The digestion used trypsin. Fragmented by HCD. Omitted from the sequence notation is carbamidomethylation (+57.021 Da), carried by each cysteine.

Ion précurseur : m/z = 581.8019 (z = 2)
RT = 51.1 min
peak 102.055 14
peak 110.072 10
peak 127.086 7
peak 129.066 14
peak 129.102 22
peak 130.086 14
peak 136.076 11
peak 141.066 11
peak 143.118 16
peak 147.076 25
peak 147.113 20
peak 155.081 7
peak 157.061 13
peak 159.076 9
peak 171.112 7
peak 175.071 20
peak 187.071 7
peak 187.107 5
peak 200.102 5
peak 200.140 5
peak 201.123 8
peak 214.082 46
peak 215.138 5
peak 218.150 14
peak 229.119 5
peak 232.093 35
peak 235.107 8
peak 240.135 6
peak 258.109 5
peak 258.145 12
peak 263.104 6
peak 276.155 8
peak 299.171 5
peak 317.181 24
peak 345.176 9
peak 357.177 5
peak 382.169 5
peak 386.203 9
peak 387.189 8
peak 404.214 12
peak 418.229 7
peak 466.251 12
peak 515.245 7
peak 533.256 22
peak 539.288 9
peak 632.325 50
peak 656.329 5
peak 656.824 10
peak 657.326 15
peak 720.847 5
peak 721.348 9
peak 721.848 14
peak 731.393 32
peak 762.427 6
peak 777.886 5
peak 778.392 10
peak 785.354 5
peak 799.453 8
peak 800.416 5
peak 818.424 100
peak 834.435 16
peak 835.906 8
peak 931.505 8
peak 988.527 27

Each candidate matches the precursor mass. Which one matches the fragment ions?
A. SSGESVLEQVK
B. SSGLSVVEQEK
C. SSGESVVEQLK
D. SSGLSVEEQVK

Candidate B, SSGLSVVEQEK. Number of matched b and y ions: 6 for A, 12 for B, 6 for C and 10 for D.

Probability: 99%
Fragment assignments:
  102.055 E immonium
  129.102 y1-H2O
  130.086 y1-NH3
  143.118 internal GL-CO
  147.076 a2
  147.113 y1
  157.061 b2-H2O
  171.112 internal GL
  175.071 b2
  187.107 internal SV
  201.123 internal LS
  214.082 b3-H2O
  229.119 internal VE
  232.093 b3
  258.109 internal EQ
  258.145 y2-H2O
  276.155 y2
  317.181 a4
  345.176 b4
  357.177 internal VEQ
  386.203 y3-H2O
  387.189 y3-NH3
  404.214 y3
  515.245 y4-H2O
  533.256 y4
  632.325 y5
  731.393 y6
  800.416 y7-H2O
  818.424 y7
  931.505 y8
  988.527 y9